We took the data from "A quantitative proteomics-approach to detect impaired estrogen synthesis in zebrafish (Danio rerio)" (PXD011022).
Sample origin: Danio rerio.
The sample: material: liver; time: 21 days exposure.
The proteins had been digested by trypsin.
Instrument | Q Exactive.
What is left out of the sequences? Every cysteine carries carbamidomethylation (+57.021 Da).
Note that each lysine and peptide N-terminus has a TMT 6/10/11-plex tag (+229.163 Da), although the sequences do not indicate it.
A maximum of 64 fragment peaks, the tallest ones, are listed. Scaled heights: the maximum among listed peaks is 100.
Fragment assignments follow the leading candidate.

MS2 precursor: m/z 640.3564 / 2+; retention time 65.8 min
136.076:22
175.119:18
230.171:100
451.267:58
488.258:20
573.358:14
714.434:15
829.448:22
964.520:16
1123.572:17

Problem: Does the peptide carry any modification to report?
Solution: Modifications to report: none.

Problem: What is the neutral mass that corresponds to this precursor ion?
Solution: The expression (m/z − 1.00728) × 2 evaluates to 1278.698 Da.

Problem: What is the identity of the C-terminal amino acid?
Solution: R, that is, arginine.

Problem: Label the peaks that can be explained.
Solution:
m/z 175.119: y1
m/z 451.267: y3
m/z 488.258: b2
m/z 714.434: b4
m/z 829.448: b5
m/z 136.076: Y immonium
m/z 230.171: tag ion

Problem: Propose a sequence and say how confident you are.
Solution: EEILDYIR [99%]